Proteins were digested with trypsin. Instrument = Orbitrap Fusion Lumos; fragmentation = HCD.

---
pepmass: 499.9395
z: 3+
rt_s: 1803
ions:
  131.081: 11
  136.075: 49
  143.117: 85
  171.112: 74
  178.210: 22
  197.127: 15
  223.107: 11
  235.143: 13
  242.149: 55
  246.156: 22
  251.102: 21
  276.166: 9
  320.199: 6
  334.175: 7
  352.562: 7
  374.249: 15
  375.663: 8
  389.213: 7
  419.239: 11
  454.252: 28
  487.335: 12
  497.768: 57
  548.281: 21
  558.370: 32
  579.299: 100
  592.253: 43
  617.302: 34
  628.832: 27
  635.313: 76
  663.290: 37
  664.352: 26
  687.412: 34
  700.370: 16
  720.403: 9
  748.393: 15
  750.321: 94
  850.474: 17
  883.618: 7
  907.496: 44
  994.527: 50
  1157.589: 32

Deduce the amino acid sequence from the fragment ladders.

Precursor m/z 499.9395 at 3+ works out to 1496.797 Da neutral mass.

Here is the y series, read from the C-terminus and starting from water plus a proton (19.018):
y2 246.156: +227.138 = a gap, perhaps A + R, or L/I + N, or Q + V
y3 374.249: +128.093 = K
y4 487.335: +113.086 = L/I
y5 558.370: +71.035 = A
y6 687.412: +129.042 = E
y7 850.474: +163.062 = Y
y8 907.496: +57.022 = G
y9 994.527: +87.031 = S
y10 1157.589: +163.062 = Y
What is left from the last y ion to MH+: 340.21 = an unassigned stretch

From a start of one proton (1.007), the b ions read from the N-terminal end:
b2 171.112: +170.105 = a gap, perhaps A + V, or G + L/I
b3 242.149: +71.037 = A

Given the precursor mass, the b ion at 242.149 and the y ion at 1157.589 break bonds that are 99.07 apart: V

These singly charged ions give only part of the sequence: {170.105}AVYSGYEALK{227.138}. Leu and Ile weigh the same, so both are written L.

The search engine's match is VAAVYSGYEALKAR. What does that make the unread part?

VA weighs 170.106, for the gap of 170.105.
AR weighs 227.138, for the gap of 227.138.
Its calculated mass is 1496.799 Da, and the precursor gives 1496.797.

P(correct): 99%
Ions assigned: 579.299 -> y10++; 143.117 -> a2; 171.112 -> b2; 497.768 -> y9++; 242.149 -> b3; 994.527 -> y9; 136.075 -> imm Y; 907.496 -> y8; 687.412 -> y6; 558.370 -> y5; 1157.589 -> y10; 454.252 -> y8++; 628.832 -> y11++; 664.352 -> y12++; 246.156 -> y2; 251.102 -> YS internal; 850.474 -> y7; 374.249 -> y3; 487.335 -> y4; 223.107 -> YS-CO internal; 334.175 -> AVY internal